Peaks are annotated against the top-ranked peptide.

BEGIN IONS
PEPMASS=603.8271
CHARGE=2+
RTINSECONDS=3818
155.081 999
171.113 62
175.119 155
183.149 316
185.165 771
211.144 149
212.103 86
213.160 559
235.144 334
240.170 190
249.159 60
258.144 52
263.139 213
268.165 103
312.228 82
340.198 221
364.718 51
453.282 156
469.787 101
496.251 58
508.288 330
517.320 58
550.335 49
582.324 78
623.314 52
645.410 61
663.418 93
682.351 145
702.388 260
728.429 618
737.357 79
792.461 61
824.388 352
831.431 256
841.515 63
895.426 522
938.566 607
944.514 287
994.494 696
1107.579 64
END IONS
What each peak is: 175.12 is y1; 508.29 is y4; 623.31 is y5; 737.36 is y6; 824.39 is y7; 895.43 is y8; 994.49 is y9; 1107.58 is y10; 213.16 is b2; 312.23 is b3; 185.17 is a2; 171.11 is internal VA; 258.14 is internal VAS
Best hit: VIVASNDGYLR - 99%
Modifications: none | Share of listed intensity explained: 40% | Bond coverage: 8 of 10 | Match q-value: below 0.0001 | Neutral mass: 1205.640 Da | Order not shown by the fragments: G8-L10
Probably mixed in: GPIPLPNKIEK, charge 2, m/z 603.37; its peaks: 155.08 is b2; 268.17 is b3; 728.43 is y6; 841.52 is y7; 938.57 is y8

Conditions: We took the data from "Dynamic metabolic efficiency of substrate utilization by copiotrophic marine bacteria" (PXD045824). The study covers Alteromonas macleodii and Ruegeria pomeroyi DSS-3. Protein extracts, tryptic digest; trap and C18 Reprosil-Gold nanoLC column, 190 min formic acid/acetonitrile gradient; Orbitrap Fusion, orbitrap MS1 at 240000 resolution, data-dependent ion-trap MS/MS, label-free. Sample details: strain: DSS-3; material: cells; medium: glucose + acetate. The peptides result from digestion with trypsin. The mass spectrometer used for acquisition was Orbitrap Fusion.